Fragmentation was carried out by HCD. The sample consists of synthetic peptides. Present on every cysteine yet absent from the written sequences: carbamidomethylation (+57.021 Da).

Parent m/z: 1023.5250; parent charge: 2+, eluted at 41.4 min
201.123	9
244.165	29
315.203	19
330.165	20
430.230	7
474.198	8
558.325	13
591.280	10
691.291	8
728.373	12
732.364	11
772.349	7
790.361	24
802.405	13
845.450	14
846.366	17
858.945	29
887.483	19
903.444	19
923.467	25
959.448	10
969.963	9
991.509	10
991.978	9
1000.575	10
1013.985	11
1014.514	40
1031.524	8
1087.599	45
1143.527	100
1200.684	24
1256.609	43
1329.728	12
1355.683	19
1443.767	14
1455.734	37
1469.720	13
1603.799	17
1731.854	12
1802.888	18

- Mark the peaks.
  201.123 b2; 244.165 y2; 315.203 y3; 330.165 b3; 430.230 y4; 558.325 y5; 802.405 y14++; 846.366 b7; 858.945 y15++; 887.483 y8; 923.467 y16++; 959.448 b8; 1000.575 y9; 1014.514 prec-H2O++; 1087.599 y10; 1200.684 y11; 1329.728 y12; 1443.767 y13; 1603.799 y14; 1731.854 b15; 1802.888 b16

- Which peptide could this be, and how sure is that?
  - SLELCNEISLSEIKDAPK: 0.99

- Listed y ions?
  y2, y3, y4, y5, y8, y9, y10, y11, y12, y13, y14, y15 and y16.

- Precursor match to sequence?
  Theoretical m/z 1023.5248; mass error +0.2 ppm.

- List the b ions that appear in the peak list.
  b2, b3, b7, b8, b15 and b16.